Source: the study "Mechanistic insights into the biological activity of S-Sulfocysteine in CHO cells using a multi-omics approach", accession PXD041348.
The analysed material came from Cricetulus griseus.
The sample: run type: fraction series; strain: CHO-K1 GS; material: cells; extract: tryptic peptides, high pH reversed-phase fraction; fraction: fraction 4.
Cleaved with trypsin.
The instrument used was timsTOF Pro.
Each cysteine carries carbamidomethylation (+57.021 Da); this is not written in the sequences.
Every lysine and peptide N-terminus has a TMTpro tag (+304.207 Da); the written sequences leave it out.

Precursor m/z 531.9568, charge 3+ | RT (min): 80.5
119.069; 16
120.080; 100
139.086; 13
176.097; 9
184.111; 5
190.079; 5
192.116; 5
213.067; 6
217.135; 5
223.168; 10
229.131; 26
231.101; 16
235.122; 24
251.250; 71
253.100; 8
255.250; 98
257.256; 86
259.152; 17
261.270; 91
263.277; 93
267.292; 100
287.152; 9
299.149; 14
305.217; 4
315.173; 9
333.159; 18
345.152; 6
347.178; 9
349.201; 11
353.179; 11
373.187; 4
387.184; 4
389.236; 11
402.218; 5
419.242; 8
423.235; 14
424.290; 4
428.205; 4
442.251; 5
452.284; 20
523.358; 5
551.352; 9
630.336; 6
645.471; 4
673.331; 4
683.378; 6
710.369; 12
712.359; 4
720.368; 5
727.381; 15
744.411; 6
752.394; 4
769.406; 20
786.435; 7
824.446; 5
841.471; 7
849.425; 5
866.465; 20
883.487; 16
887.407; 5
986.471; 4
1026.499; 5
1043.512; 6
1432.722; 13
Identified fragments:
y3: 419.242
y6: 786.435
y7: 883.487
y7^2: 442.251
y8: 1043.512
b1: 452.284
b2: 551.352
b9^2: 710.369
y3-NH3: 402.218
y6-NH3: 769.406
y7-NH3: 866.465
y8-NH3: 1026.499
a1: 424.290
a2: 523.358
a3: 683.378
Imm-F: 120.080
cleaved tag: 305.217
Ranked matches: {"FVCPPNRPFR": "99%"}
Elemental formula: C67[13C]7H113N19[15N]2O16S
Monoisotopic mass: 1592.8570 Da
Share of listed intensity explained: 22%
Neutral mass: 1592.849 Da